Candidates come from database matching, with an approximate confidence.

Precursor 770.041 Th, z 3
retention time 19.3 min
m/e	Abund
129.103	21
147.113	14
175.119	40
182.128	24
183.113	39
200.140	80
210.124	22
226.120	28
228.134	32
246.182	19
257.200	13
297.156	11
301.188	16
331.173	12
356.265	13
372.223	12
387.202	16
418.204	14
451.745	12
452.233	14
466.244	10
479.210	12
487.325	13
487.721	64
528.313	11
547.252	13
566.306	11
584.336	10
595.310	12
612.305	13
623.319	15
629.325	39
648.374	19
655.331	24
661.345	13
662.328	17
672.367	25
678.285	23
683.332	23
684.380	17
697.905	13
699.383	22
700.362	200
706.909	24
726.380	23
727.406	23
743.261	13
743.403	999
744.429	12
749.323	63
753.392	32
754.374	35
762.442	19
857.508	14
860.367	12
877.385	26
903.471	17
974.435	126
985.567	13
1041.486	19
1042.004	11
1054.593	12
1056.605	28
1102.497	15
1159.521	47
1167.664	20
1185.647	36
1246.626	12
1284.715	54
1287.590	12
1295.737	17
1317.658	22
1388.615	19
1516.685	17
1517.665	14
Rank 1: QVVTGGHIQTQGGAPQAMEQDR
Match confidence: 0.99
Alternatives: none in contention
PTMs: none
Theoretical neutral mass: 2307.1026 Da
Share of listed intensity explained: 29%
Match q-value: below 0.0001
Source protein: Cornulin (CRNN, A0A3Q1M0A1)
Order not fixed by the main ion series: Q1-V2, V3-I8, G13-A14, Q20-D21
Marked peaks:
175.119  y1
418.204  y3
547.252  y4
678.285  y5
749.323  y6
877.385  y7
974.435  y8
487.721  y8^2
1102.497  y10
1159.521  y11
1287.590  y12
1388.615  y13
1516.685  y14
228.134  b2
860.367  y7-NH3
479.210  y8-NH3^2
210.124  b2-H2O
661.345  b7-H2O
662.328  b7-NH3
331.173  b7-H2O^2
903.471  b9-NH3
451.745  b9-H2O^2
452.233  b9-NH3^2
566.306  b11-H2O^2
595.310  b12-NH3^2
1246.626  b13-NH3
623.319  b13-H2O^2
1317.658  b14-NH3
200.140  a2
226.120  internal GAP
297.156  internal APQ
Likely interfering peptide: KKVEAQLQELQVK, charge 2, m/z 770.96; its peaks: y1 147.113, y2 246.182, b2 257.200, b3 356.265, y4 487.325, y6 744.429, y7 857.508, y8 985.567, b9 1054.593, y9 1056.605, y10 1185.647, y11 1284.715, b11 1295.737

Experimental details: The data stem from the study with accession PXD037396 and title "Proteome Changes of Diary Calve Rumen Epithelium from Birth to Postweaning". The analysed material came from Bos taurus. Proteolytic enzyme: trypsin. Spectra from Q Exactive HF, fragmentation method HCD.